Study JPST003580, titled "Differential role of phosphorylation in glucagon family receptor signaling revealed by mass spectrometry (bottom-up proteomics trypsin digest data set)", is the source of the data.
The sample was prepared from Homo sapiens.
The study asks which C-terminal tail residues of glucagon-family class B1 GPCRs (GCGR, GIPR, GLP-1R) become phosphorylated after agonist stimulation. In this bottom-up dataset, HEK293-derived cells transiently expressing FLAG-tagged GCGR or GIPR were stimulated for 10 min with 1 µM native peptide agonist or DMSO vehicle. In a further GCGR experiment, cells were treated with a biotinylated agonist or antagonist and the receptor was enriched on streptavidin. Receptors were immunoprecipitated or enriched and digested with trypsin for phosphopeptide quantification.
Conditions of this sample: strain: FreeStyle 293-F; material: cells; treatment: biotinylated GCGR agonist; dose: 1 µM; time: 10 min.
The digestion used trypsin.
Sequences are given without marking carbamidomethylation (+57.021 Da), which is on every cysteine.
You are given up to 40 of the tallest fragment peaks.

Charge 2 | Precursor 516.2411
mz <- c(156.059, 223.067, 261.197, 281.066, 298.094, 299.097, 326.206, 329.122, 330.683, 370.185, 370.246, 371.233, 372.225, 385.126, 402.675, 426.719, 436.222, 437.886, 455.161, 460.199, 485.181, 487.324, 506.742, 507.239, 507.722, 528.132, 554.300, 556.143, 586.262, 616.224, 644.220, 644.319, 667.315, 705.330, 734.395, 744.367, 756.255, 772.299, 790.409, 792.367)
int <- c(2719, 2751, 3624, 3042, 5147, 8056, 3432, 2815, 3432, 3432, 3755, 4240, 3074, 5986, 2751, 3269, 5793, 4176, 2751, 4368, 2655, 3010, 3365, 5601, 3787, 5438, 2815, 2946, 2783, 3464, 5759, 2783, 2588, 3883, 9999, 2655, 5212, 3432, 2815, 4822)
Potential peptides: {"CHSCVQIK": 0.99}
Formula: C41H70N14O13S2; Precursor error: -1.1 ppm; Share of listed intensity explained: 35%; Protein: Kelch domain-containing protein 10 (KLHDC10, Q6PID8); Residues: 318-325; Organism: Homo sapiens; Observed mass: 1030.468 Da; Stretches of unproven order: I7-K8
Fragment assignments: y6 734.395, b3 385.126, y7++ 436.222, b5 644.220, p-H2O++ 507.239, b2 298.094, y3-NH3 371.233, p-NH3++ 507.722, a5 616.224, b6 772.299, y4 487.324